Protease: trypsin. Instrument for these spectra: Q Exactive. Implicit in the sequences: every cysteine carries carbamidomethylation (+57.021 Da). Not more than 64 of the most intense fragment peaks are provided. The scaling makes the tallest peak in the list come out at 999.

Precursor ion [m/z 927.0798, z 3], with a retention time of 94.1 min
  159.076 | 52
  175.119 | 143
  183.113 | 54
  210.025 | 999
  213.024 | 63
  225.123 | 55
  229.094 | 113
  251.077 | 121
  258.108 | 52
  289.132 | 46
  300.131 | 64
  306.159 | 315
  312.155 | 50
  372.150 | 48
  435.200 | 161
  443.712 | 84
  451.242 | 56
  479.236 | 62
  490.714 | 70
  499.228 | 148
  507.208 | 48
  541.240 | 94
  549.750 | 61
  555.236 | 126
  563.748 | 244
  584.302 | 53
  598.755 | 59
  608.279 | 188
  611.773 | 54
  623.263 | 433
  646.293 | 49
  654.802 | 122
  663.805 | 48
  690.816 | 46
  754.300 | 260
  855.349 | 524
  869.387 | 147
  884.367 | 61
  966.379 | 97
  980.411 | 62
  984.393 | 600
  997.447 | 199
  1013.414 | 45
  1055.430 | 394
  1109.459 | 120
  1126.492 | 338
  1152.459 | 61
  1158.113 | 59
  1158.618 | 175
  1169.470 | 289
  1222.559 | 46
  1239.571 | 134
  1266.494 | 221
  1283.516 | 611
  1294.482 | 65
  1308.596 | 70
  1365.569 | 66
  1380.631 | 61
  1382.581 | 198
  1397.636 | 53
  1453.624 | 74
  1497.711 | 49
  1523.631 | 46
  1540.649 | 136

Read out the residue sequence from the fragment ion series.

Precursor m/z 927.0798, charge 3+, neutral mass 2778.218 Da.

Series: y; read from: C-terminus; start: water plus a proton (19.018):
y1 175.119: +156.101 = R
y2 306.159: +131.040 = M
y3 435.200: +129.041 = E
y5 623.263: +188.063 = possibly G + M, or S + T (order not shown)
y6 754.300: +131.037 = M
y7 855.349: +101.049 = T
y8 984.393: +129.044 = E
y9 1055.430: +71.037 = A
y10 1169.470: +114.040 = N
y11 1283.516: +114.046 = N
y12 1382.581: +99.065 = V
y13 1453.624: +71.043 = A
y14 1540.649: +87.025 = S
From the last y ion to the intact peptide (MH+): 1238.58 = a gap, left open

b-ion series, N-terminus onward, starting at 1.007 (a proton):
b? 479.236: +478.229 = a gap, left open
b? 608.279: +129.043 = E
b? 869.387: +261.108 = possibly F + N (order not shown)
b? 997.447: +128.060 = Q
b? 1126.492: +129.045 = E
b? 1239.571: +113.079 = L/I
b? 1397.636: +158.065 = possibly A + S, or G + T (order not shown)

Combined: [478.229 Da]E[261.108 Da]QELSAVNNAETM[188.063 Da]EMR. These steps give only the mass of each gap. Leu and Ile weigh the same, so both are written L.

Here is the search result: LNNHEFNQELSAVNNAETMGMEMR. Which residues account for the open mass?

478.229: LNNH, 478.229 by calculation
261.108: FN, 261.111 by calculation
188.063: GM, 188.062 by calculation
Total: 2778.216 Da calculated, 2778.218 Da from the precursor.

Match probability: 99%
Peak assignments:
SA internal: 159.076
y1: 175.119
NN internal: 229.094
QE internal: 258.108
y2-NH3: 289.132
NNA internal: 300.131
y2: 306.159
NQE internal: 372.150
y3: 435.200
a4: 451.242
b4: 479.236
b8-NH3²⁺: 490.714
b8²⁺: 499.228
b9-NH3²⁺: 555.236
b9²⁺: 563.748
b5: 608.279
b10-NH3²⁺: 611.773
y5: 623.263
b11-H2O²⁺: 654.802
b11²⁺: 663.805
b12-NH3²⁺: 690.816
y6: 754.300
y7: 855.349
b7: 869.387
y8-H2O: 966.379
b8-NH3: 980.411
y8: 984.393
b8: 997.447
y9: 1055.430
b9-NH3: 1109.459
b9: 1126.492
y10: 1169.470
b10: 1239.571
y11-NH3: 1266.494
y11: 1283.516
b11-H2O: 1308.596
y12-NH3: 1365.569
y12: 1382.581
b12: 1397.636
y13: 1453.624
y14-NH3: 1523.631
y14: 1540.649